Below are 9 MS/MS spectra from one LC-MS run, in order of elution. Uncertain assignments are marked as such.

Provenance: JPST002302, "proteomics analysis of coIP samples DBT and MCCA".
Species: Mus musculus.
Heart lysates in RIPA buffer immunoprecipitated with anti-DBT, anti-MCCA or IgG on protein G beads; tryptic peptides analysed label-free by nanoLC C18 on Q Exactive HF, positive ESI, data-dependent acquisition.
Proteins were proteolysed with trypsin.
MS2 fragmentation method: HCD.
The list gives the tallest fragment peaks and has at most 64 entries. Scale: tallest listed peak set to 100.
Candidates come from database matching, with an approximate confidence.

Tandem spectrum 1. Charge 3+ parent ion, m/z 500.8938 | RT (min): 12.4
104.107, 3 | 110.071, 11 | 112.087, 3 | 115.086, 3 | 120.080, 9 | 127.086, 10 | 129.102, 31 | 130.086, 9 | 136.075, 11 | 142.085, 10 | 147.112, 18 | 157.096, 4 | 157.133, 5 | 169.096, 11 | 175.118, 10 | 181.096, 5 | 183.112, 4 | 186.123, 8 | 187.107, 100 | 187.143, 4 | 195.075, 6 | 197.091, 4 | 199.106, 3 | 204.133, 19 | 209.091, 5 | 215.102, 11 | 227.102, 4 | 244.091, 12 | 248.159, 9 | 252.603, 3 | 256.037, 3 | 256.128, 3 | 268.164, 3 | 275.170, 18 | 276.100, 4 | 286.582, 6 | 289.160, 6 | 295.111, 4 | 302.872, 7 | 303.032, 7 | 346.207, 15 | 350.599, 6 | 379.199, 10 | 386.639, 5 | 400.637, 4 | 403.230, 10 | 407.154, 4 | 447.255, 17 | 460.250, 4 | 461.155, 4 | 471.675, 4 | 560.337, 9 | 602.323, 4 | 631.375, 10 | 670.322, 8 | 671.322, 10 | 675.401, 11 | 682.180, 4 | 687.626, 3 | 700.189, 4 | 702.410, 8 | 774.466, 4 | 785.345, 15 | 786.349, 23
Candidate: QM(ox)KNEVAALTAAGK, carrying an iron(III) ion in place of three protons (+52.911 Da) at an undetermined site
Estimated confidence: high, 90%
Explained peaks:
104.107, 3 "n/a" | 110.071, 11 "n/a" | 112.087, 3 "n/a" | 115.086, 3 "n/a" | 120.080, 9 "n/a" | 127.086, 10 "n/a" | 129.102, 31 "y1-H2O" | 130.086, 9 "y1-NH3" | 136.075, 11 "n/a" | 142.085, 10 "n/a" | 147.112, 18 "y1" | 157.096, 4 "n/a" | 157.133, 5 "n/a" | 169.096, 11 "n/a" | 175.118, 10 "n/a" | 181.096, 5 "n/a" | 183.112, 4 "n/a" | 186.123, 8 "y2-H2O" | 187.107, 100 "y2-NH3" | 187.143, 4 "n/a" | 195.075, 6 "n/a" | 197.091, 4 "n/a" | 199.106, 3 "n/a" | 204.133, 19 "y2" | 209.091, 5 "n/a" | 215.102, 11 "n/a" | 227.102, 4 "n/a" | 244.091, 12 "n/a" | 248.159, 9 "n/a" | 252.603, 3 "n/a" | 256.037, 3 "n/a" | 256.128, 3 "n/a" | 268.164, 3 "n/a" | 275.170, 18 "y3" | 276.100, 4 "b2" | 286.582, 6 "n/a" | 289.160, 6 "n/a" | 295.111, 4 "n/a" | 302.872, 7 "n/a" | 303.032, 7 "n/a" | 346.207, 15 "y4" | 350.599, 6 "b5++" | 379.199, 10 "n/a" | 386.639, 5 "n/a" | 400.637, 4 "n/a" | 403.230, 10 "n/a" | 407.154, 4 "n/a" | 447.255, 17 "y5" | 460.250, 4 "n/a" | 461.155, 4 "n/a" | 471.675, 4 "n/a" | 560.337, 9 "y6" | 602.323, 4 "n/a" | 631.375, 10 "y7" | 670.322, 8 "n/a" | 671.322, 10 "n/a" | 675.401, 11 "n/a" | 682.180, 4 "b5-H2O" | 687.626, 3 "n/a" | 700.189, 4 "b5" | 702.410, 8 "y8" | 774.466, 4 "n/a" | 785.345, 15 "n/a" | 786.349, 23 "n/a"

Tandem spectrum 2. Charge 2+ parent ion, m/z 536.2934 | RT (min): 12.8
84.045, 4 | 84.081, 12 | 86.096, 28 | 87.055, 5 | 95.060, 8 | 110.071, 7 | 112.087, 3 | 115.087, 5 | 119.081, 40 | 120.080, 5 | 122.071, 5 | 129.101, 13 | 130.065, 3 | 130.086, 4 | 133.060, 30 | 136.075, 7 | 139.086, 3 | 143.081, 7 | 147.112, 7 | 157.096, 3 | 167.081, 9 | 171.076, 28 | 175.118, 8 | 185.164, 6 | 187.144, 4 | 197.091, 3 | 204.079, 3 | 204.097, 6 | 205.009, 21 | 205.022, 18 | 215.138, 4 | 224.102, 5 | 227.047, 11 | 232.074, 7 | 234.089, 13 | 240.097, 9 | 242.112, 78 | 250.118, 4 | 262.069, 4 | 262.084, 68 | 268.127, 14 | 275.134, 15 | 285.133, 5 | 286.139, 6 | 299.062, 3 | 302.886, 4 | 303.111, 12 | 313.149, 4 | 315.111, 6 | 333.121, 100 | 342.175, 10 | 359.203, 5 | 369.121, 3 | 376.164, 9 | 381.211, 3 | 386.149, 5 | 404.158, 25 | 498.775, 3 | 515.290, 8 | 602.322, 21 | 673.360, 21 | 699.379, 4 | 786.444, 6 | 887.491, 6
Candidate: (+26)-ASTLASGVPSR
Estimated confidence: high, 85%
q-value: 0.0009
Explained peaks:
84.045, 4 "n/a" | 84.081, 12 "n/a" | 86.096, 28 "immonium L/I" | 87.055, 5 "n/a" | 95.060, 8 "n/a" | 110.071, 7 "n/a" | 112.087, 3 "immonium R-NH3" | 115.087, 5 "n/a" | 119.081, 40 "n/a" | 120.080, 5 "n/a" | 122.071, 5 "n/a" | 129.101, 13 "n/a" | 130.065, 3 "n/a" | 130.086, 4 "n/a" | 133.060, 30 "n/a" | 136.075, 7 "n/a" | 139.086, 3 "n/a" | 143.081, 7 "n/a" | 147.112, 7 "n/a" | 157.096, 3 "a2" | 167.081, 9 "b2-H2O" | 171.076, 28 "n/a" | 175.118, 8 "y1" | 185.164, 6 "n/a" | 187.144, 4 "n/a" | 197.091, 3 "n/a" | 204.079, 3 "n/a" | 204.097, 6 "n/a" | 205.009, 21 "n/a" | 205.022, 18 "n/a" | 215.138, 4 "n/a" | 224.102, 5 "n/a" | 227.047, 11 "n/a" | 232.074, 7 "n/a" | 234.089, 13 "n/a" | 240.097, 9 "n/a" | 242.112, 78 "n/a" | 250.118, 4 "n/a" | 262.069, 4 "n/a" | 262.084, 68 "n/a" | 268.127, 14 "b3-H2O" | 275.134, 15 "n/a" | 285.133, 5 "n/a" | 286.139, 6 "b3" | 299.062, 3 "n/a" | 302.886, 4 "n/a" | 303.111, 12 "n/a" | 313.149, 4 "n/a" | 315.111, 6 "n/a" | 333.121, 100 "n/a" | 342.175, 10 "y3-NH3" | 359.203, 5 "y3" | 369.121, 3 "n/a" | 376.164, 9 "n/a" | 381.211, 3 "b4-H2O" | 386.149, 5 "n/a" | 404.158, 25 "n/a" | 498.775, 3 "n/a" | 515.290, 8 "y5" | 602.322, 21 "y6" | 673.360, 21 "y7" | 699.379, 4 "n/a" | 786.444, 6 "y8" | 887.491, 6 "y9"

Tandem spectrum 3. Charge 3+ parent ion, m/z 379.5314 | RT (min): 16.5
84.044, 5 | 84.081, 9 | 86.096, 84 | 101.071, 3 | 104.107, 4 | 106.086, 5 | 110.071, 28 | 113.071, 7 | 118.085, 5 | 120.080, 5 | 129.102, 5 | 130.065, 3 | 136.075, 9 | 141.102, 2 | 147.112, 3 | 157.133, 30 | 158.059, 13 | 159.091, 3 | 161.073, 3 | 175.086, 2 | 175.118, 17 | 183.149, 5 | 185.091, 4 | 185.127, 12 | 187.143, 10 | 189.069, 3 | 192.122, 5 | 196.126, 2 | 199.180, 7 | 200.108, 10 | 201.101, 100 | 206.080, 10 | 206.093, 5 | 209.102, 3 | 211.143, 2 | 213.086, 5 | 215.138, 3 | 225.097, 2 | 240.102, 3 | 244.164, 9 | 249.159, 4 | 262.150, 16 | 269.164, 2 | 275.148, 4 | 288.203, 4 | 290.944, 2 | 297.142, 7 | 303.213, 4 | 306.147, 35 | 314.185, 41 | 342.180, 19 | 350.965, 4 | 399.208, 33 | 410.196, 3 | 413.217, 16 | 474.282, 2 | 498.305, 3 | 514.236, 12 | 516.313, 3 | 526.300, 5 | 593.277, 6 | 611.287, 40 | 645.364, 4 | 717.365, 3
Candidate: (ac)-WLAIPDHSR
Estimated confidence: high, 90%
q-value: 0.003
Explained peaks:
84.044, 5 "n/a" | 84.081, 9 "n/a" | 86.096, 84 "immonium L/I" | 101.071, 3 "n/a" | 104.107, 4 "n/a" | 106.086, 5 "n/a" | 110.071, 28 "immonium H" | 113.071, 7 "n/a" | 118.085, 5 "n/a" | 120.080, 5 "n/a" | 129.102, 5 "n/a" | 130.065, 3 "n/a" | 136.075, 9 "n/a" | 141.102, 2 "n/a" | 147.112, 3 "n/a" | 157.133, 30 "internal LA-CO" | 158.059, 13 "n/a" | 159.091, 3 "immonium W" | 161.073, 3 "n/a" | 175.086, 2 "n/a" | 175.118, 17 "y1" | 183.149, 5 "internal IP-CO" | 185.091, 4 "internal PD-CO" | 185.127, 12 "internal LA" | 187.143, 10 "n/a" | 189.069, 3 "n/a" | 192.122, 5 "n/a" | 196.126, 2 "n/a" | 199.180, 7 "n/a" | 200.108, 10 "y3++" | 201.101, 100 "a1" | 206.080, 10 "n/a" | 206.093, 5 "n/a" | 209.102, 3 "n/a" | 211.143, 2 "internal IP" | 213.086, 5 "internal PD" | 215.138, 3 "n/a" | 225.097, 2 "internal HS" | 240.102, 3 "n/a" | 244.164, 9 "n/a" | 249.159, 4 "n/a" | 262.150, 16 "y2" | 269.164, 2 "n/a" | 275.148, 4 "n/a" | 288.203, 4 "n/a" | 290.944, 2 "n/a" | 297.142, 7 "y5-H2O++" | 303.213, 4 "n/a" | 306.147, 35 "y5++" | 314.185, 41 "a2" | 342.180, 19 "b2" | 350.965, 4 "n/a" | 399.208, 33 "y3" | 410.196, 3 "n/a" | 413.217, 16 "b3" | 474.282, 2 "n/a" | 498.305, 3 "a4" | 514.236, 12 "y4" | 516.313, 3 "n/a" | 526.300, 5 "b4" | 593.277, 6 "y5-H2O" | 611.287, 40 "y5" | 645.364, 4 "n/a" | 717.365, 3 "n/a"

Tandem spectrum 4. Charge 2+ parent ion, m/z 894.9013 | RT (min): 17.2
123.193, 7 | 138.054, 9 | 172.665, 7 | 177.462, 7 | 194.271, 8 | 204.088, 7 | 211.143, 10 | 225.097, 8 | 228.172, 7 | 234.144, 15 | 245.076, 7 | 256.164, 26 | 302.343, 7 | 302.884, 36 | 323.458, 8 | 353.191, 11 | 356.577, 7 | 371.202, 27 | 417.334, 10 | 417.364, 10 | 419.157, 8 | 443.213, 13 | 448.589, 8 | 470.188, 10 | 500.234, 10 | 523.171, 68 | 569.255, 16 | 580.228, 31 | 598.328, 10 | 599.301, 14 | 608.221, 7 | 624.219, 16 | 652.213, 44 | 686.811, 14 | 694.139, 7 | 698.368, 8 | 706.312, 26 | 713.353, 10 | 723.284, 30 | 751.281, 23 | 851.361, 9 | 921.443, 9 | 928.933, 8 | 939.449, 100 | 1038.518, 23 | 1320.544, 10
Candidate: VGVVDEVVPEDQVHSK with an iron(III) ion in place of three protons (+52.911 Da); the site is not settled
Estimated confidence: high, 90%
Explained peaks:
123.193, 7 "n/a" | 138.054, 9 "n/a" | 172.665, 7 "n/a" | 177.462, 7 "n/a" | 194.271, 8 "n/a" | 204.088, 7 "n/a" | 211.143, 10 "n/a" | 225.097, 8 "internal HS" | 228.172, 7 "a3" | 234.144, 15 "y2" | 245.076, 7 "internal ED" | 256.164, 26 "b3" | 302.343, 7 "n/a" | 302.884, 36 "n/a" | 323.458, 8 "n/a" | 353.191, 11 "y3-H2O" | 356.577, 7 "n/a" | 371.202, 27 "y3" | 417.334, 10 "n/a" | 417.364, 10 "n/a" | 419.157, 8 "n/a" | 443.213, 13 "n/a" | 448.589, 8 "n/a" | 470.188, 10 "internal PEDQ" | 500.234, 10 "n/a" | 523.171, 68 "b5" | 569.255, 16 "internal PEDQV" | 580.228, 31 "n/a" | 598.328, 10 "y5" | 599.301, 14 "n/a" | 608.221, 7 "n/a" | 624.219, 16 "a6" | 652.213, 44 "b6" | 686.811, 14 "n/a" | 694.139, 7 "n/a" | 698.368, 8 "n/a" | 706.312, 26 "internal PEDQVH" | 713.353, 10 "y6" | 723.284, 30 "a7" | 751.281, 23 "b7" | 851.361, 9 "n/a" | 921.443, 9 "y8-H2O" | 928.933, 8 "n/a" | 939.449, 100 "y8" | 1038.518, 23 "y9" | 1320.544, 10 "n/a"

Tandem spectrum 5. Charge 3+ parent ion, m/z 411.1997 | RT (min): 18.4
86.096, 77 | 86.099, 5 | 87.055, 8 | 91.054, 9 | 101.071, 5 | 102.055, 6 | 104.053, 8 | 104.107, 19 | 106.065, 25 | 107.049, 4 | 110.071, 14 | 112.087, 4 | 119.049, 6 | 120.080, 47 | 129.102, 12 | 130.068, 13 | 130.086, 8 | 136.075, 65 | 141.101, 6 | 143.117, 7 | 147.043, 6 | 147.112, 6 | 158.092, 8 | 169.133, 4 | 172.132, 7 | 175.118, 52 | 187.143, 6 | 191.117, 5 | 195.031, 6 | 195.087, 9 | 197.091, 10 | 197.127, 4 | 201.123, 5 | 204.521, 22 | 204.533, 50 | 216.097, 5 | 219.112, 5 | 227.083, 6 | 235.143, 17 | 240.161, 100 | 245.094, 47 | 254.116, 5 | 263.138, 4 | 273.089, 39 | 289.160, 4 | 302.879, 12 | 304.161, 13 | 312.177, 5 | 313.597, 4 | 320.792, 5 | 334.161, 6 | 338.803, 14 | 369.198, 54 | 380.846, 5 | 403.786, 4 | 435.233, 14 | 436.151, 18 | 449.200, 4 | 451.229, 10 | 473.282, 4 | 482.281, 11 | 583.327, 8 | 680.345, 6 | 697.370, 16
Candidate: (+26)-DMYVNTIGHR
Estimated confidence: high, 85%
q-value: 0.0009
Explained peaks:
86.096, 77 "immonium L/I" | 86.099, 5 "n/a" | 87.055, 8 "immonium N" | 91.054, 9 "n/a" | 101.071, 5 "n/a" | 102.055, 6 "n/a" | 104.053, 8 "immonium M" | 104.107, 19 "n/a" | 106.065, 25 "n/a" | 107.049, 4 "n/a" | 110.071, 14 "immonium H" | 112.087, 4 "immonium R-NH3" | 119.049, 6 "n/a" | 120.080, 47 "n/a" | 129.102, 12 "n/a" | 130.068, 13 "n/a" | 130.086, 8 "n/a" | 136.075, 65 "immonium Y" | 141.101, 6 "n/a" | 143.117, 7 "n/a" | 147.043, 6 "n/a" | 147.112, 6 "n/a" | 158.092, 8 "y1-NH3" | 169.133, 4 "n/a" | 172.132, 7 "n/a" | 175.118, 52 "y1" | 187.143, 6 "n/a" | 191.117, 5 "n/a" | 195.031, 6 "n/a" | 195.087, 9 "internal GH" | 197.091, 10 "n/a" | 197.127, 4 "n/a" | 201.123, 5 "n/a" | 204.521, 22 "n/a" | 204.533, 50 "n/a" | 216.097, 5 "internal NT" | 219.112, 5 "n/a" | 227.083, 6 "n/a" | 235.143, 17 "internal YV-CO" | 240.161, 100 "n/a" | 245.094, 47 "a2" | 254.116, 5 "n/a" | 263.138, 4 "internal YV" | 273.089, 39 "b2" | 289.160, 4 "n/a" | 302.879, 12 "n/a" | 304.161, 13 "n/a" | 312.177, 5 "y2" | 313.597, 4 "n/a" | 320.792, 5 "n/a" | 334.161, 6 "n/a" | 338.803, 14 "n/a" | 369.198, 54 "y3" | 380.846, 5 "n/a" | 403.786, 4 "n/a" | 435.233, 14 "n/a" | 436.151, 18 "b3" | 449.200, 4 "n/a" | 451.229, 10 "n/a" | 473.282, 4 "n/a" | 482.281, 11 "y4" | 583.327, 8 "y5" | 680.345, 6 "y6-NH3" | 697.370, 16 "y6"

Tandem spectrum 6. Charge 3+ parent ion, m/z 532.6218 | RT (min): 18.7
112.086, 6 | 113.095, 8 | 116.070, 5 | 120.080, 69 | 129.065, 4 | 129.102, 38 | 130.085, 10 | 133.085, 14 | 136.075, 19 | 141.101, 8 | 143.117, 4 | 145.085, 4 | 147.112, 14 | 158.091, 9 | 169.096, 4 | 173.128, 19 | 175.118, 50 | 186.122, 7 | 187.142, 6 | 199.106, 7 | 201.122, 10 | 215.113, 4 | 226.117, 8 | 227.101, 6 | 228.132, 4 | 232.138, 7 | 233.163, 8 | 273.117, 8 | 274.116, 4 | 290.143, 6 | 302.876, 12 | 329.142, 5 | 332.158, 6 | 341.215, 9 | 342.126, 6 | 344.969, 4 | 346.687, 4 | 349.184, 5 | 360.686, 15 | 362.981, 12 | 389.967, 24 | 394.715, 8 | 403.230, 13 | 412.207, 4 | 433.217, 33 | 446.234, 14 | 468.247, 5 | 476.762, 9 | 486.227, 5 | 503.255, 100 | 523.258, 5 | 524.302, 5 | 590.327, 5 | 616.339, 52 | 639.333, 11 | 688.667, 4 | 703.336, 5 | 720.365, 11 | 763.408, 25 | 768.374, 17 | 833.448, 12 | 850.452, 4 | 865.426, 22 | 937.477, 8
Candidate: DKYK(cam)QIFLGGVDR
Estimated confidence: moderate, 65%
Other contenders: DK(cam)YKQIFLGGVDR (very low, 5%)
The doubt is over which residue is modified.
Explained peaks for the first candidate:
112.086, 6 "immonium R-NH3" | 113.095, 8 "n/a" | 116.070, 5 "n/a" | 120.080, 69 "immonium F" | 129.065, 4 "n/a" | 129.102, 38 "n/a" | 130.085, 10 "n/a" | 133.085, 14 "n/a" | 136.075, 19 "immonium Y" | 141.101, 8 "n/a" | 143.117, 4 "n/a" | 145.085, 4 "n/a" | 147.112, 14 "n/a" | 158.091, 9 "y1-NH3" | 169.096, 4 "n/a" | 173.128, 19 "n/a" | 175.118, 50 "y1" | 186.122, 7 "n/a" | 187.142, 6 "n/a" | 199.106, 7 "n/a" | 201.122, 10 "n/a" | 215.113, 4 "n/a" | 226.117, 8 "b2-H2O" | 227.101, 6 "b2-NH3" | 228.132, 4 "internal LGG" | 232.138, 7 "n/a" | 233.163, 8 "n/a" | 273.117, 8 "y2-NH3" | 274.116, 4 "n/a" | 290.143, 6 "y2" | 302.876, 12 "n/a" | 329.142, 5 "internal GGVD" | 332.158, 6 "n/a" | 341.215, 9 "n/a" | 342.126, 6 "n/a" | 344.969, 4 "n/a" | 346.687, 4 "n/a" | 349.184, 5 "internal YK(cam)" | 360.686, 15 "b5++" | 362.981, 12 "n/a" | 389.967, 24 "n/a" | 394.715, 8 "n/a" | 403.230, 13 "n/a" | 412.207, 4 "n/a" | 433.217, 33 "n/a" | 446.234, 14 "y4" | 468.247, 5 "n/a" | 476.762, 9 "n/a" | 486.227, 5 "y5-NH3" | 503.255, 100 "y5" | 523.258, 5 "n/a" | 524.302, 5 "n/a" | 590.327, 5 "internal YK(cam)QI" | 616.339, 52 "y6" | 639.333, 11 "n/a" | 688.667, 4 "n/a" | 703.336, 5 "b5-NH3" | 720.365, 11 "b5" | 763.408, 25 "y7" | 768.374, 17 "n/a" | 833.448, 12 "b6" | 850.452, 4 "n/a" | 865.426, 22 "n/a" | 937.477, 8 "n/a"

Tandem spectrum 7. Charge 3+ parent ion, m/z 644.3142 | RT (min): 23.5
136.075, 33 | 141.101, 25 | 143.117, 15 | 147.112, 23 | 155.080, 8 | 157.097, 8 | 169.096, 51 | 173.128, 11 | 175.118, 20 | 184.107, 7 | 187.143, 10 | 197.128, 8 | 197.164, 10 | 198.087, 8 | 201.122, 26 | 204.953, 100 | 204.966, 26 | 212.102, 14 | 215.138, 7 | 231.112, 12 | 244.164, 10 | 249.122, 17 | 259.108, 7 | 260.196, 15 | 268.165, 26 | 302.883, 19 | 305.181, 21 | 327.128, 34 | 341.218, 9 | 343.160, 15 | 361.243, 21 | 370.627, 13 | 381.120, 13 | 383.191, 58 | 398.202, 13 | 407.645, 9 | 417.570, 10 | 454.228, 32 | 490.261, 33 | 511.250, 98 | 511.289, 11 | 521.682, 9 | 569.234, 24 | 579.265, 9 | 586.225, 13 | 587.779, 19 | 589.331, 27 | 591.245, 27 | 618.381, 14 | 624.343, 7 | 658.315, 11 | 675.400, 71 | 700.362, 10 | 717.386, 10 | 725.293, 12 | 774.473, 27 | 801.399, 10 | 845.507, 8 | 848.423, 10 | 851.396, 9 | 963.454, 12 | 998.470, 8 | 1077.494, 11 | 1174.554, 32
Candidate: (+26)-AAVDAGFVPNDMQVGQTGK
Estimated confidence: high, 90%
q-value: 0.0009
Explained peaks:
136.075, 33 "n/a" | 141.101, 25 "a2" | 143.117, 15 "n/a" | 147.112, 23 "y1" | 155.080, 8 "n/a" | 157.097, 8 "n/a" | 169.096, 51 "b2" | 173.128, 11 "n/a" | 175.118, 20 "n/a" | 184.107, 7 "n/a" | 187.143, 10 "n/a" | 197.128, 8 "n/a" | 197.164, 10 "n/a" | 198.087, 8 "n/a" | 201.122, 26 "n/a" | 204.953, 100 "n/a" | 204.966, 26 "n/a" | 212.102, 14 "n/a" | 215.138, 7 "n/a" | 231.112, 12 "n/a" | 244.164, 10 "n/a" | 249.122, 17 "n/a" | 259.108, 7 "n/a" | 260.196, 15 "n/a" | 268.165, 26 "b3" | 302.883, 19 "n/a" | 305.181, 21 "y3" | 327.128, 34 "internal PND" | 341.218, 9 "n/a" | 343.160, 15 "internal VDAG" | 361.243, 21 "n/a" | 370.627, 13 "n/a" | 381.120, 13 "n/a" | 383.191, 58 "b4" | 398.202, 13 "n/a" | 407.645, 9 "n/a" | 417.570, 10 "n/a" | 454.228, 32 "b5" | 490.261, 33 "y5" | 511.250, 98 "b6" | 511.289, 11 "n/a" | 521.682, 9 "n/a" | 569.234, 24 "n/a" | 579.265, 9 "y11-NH3++" | 586.225, 13 "internal PNDMQ" | 587.779, 19 "y11++" | 589.331, 27 "y6" | 591.245, 27 "n/a" | 618.381, 14 "n/a" | 624.343, 7 "n/a" | 658.315, 11 "b7" | 675.400, 71 "n/a" | 700.362, 10 "y7-NH3" | 717.386, 10 "y7" | 725.293, 12 "n/a" | 774.473, 27 "n/a" | 801.399, 10 "n/a" | 845.507, 8 "n/a" | 848.423, 10 "y8" | 851.396, 9 "n/a" | 963.454, 12 "y9" | 998.470, 8 "n/a" | 1077.494, 11 "y10" | 1174.554, 32 "y11"

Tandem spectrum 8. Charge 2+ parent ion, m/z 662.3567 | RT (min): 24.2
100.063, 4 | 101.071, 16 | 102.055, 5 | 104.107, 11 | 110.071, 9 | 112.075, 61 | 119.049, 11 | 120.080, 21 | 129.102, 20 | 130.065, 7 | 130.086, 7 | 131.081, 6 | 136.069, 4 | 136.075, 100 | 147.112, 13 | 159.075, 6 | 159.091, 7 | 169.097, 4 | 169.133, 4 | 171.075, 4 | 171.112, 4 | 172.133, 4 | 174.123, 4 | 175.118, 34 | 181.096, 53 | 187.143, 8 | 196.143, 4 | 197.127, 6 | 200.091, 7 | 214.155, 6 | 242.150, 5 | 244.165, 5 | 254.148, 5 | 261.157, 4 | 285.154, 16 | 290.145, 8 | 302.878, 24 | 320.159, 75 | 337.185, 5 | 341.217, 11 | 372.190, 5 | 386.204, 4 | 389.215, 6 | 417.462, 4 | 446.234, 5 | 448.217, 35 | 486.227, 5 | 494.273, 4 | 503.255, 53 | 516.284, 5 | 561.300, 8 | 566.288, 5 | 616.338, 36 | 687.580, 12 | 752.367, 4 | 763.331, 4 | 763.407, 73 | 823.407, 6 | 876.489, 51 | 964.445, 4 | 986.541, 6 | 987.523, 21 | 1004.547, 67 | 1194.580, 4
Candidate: YK(fo)QIFLGGVDR
Estimated confidence: high, 90%
Explained peaks:
100.063, 4 "n/a" | 101.071, 16 "immonium Q" | 102.055, 5 "n/a" | 104.107, 11 "n/a" | 110.071, 9 "n/a" | 112.075, 61 "n/a" | 119.049, 11 "n/a" | 120.080, 21 "immonium F" | 129.102, 20 "n/a" | 130.065, 7 "n/a" | 130.086, 7 "n/a" | 131.081, 6 "n/a" | 136.069, 4 "n/a" | 136.075, 100 "immonium Y" | 147.112, 13 "n/a" | 159.075, 6 "n/a" | 159.091, 7 "n/a" | 169.097, 4 "n/a" | 169.133, 4 "n/a" | 171.075, 4 "n/a" | 171.112, 4 "internal LG" | 172.133, 4 "n/a" | 174.123, 4 "n/a" | 175.118, 34 "y1" | 181.096, 53 "n/a" | 187.143, 8 "n/a" | 196.143, 4 "n/a" | 197.127, 6 "n/a" | 200.091, 7 "n/a" | 214.155, 6 "internal QI-CO" | 242.150, 5 "internal QI" | 244.165, 5 "n/a" | 254.148, 5 "n/a" | 261.157, 4 "internal IF" | 285.154, 16 "internal K(fo)Q" | 290.145, 8 "y2" | 302.878, 24 "n/a" | 320.159, 75 "b2" | 337.185, 5 "n/a" | 341.217, 11 "n/a" | 372.190, 5 "y3-NH3" | 386.204, 4 "n/a" | 389.215, 6 "y3" | 417.462, 4 "n/a" | 446.234, 5 "y4" | 448.217, 35 "b3" | 486.227, 5 "y5-NH3" | 494.273, 4 "n/a" | 503.255, 53 "y5" | 516.284, 5 "n/a" | 561.300, 8 "b4" | 566.288, 5 "b10-H2O++" | 616.338, 36 "y6" | 687.580, 12 "n/a" | 752.367, 4 "n/a" | 763.331, 4 "n/a" | 763.407, 73 "y7" | 823.407, 6 "n/a" | 876.489, 51 "y8" | 964.445, 4 "n/a" | 986.541, 6 "y9-H2O" | 987.523, 21 "y9-NH3" | 1004.547, 67 "y9" | 1194.580, 4 "n/a"

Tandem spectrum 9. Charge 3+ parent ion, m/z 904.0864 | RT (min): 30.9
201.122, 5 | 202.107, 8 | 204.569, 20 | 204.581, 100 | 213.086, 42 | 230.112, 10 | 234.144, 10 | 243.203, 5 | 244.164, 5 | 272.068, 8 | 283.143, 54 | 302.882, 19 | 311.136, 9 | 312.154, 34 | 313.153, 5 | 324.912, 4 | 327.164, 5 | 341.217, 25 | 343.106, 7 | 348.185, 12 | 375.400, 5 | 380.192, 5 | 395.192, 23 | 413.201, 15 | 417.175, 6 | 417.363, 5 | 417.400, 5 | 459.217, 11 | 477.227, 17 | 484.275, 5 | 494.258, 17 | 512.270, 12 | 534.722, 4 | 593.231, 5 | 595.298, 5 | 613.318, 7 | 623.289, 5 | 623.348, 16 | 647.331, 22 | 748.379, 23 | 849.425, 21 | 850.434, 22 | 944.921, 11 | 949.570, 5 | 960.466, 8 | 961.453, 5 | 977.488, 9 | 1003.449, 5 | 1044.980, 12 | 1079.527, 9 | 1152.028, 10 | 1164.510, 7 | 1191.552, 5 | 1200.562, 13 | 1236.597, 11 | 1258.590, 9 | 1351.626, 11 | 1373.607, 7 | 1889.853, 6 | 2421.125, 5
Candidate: YFPDVTVTWEVDGTTQTTGIENSK + a sodium ion in place of a proton (+21.982 Da) (site open)
Estimated confidence: high, 90%
Explained peaks:
201.122, 5 "n/a" | 202.107, 8 "n/a" | 204.569, 20 "n/a" | 204.581, 100 "n/a" | 213.086, 42 "n/a" | 230.112, 10 "y4-H2O++" | 234.144, 10 "y2" | 243.203, 5 "n/a" | 244.164, 5 "n/a" | 272.068, 8 "n/a" | 283.143, 54 "a2" | 302.882, 19 "n/a" | 311.136, 9 "b2" | 312.154, 34 "internal PDV" | 313.153, 5 "n/a" | 324.912, 4 "n/a" | 327.164, 5 "n/a" | 341.217, 25 "n/a" | 343.106, 7 "n/a" | 348.185, 12 "y3" | 375.400, 5 "n/a" | 380.192, 5 "a3" | 395.192, 23 "n/a" | 413.201, 15 "internal PDVT" | 417.175, 6 "n/a" | 417.363, 5 "n/a" | 417.400, 5 "n/a" | 459.217, 11 "y4-H2O" | 477.227, 17 "y4" | 484.275, 5 "n/a" | 494.258, 17 "n/a" | 512.270, 12 "internal PDVTV" | 534.722, 4 "n/a" | 593.231, 5 "n/a" | 595.298, 5 "n/a" | 613.318, 7 "internal PDVTVT" | 623.289, 5 "n/a" | 623.348, 16 "n/a" | 647.331, 22 "y6" | 748.379, 23 "y7" | 849.425, 21 "y8" | 850.434, 22 "y8 isotope" | 944.921, 11 "y17++" | 949.570, 5 "n/a" | 960.466, 8 "n/a" | 961.453, 5 "n/a" | 977.488, 9 "y9" | 1003.449, 5 "n/a" | 1044.980, 12 "y19++" | 1079.527, 9 "n/a" | 1152.028, 10 "y21++" | 1164.510, 7 "n/a" | 1191.552, 5 "y22-H2O++" | 1200.562, 13 "y22++" | 1236.597, 11 "y12" | 1258.590, 9 "n/a" | 1351.626, 11 "y13" | 1373.607, 7 "n/a" | 1889.853, 6 "n/a" | 2421.125, 5 "n/a"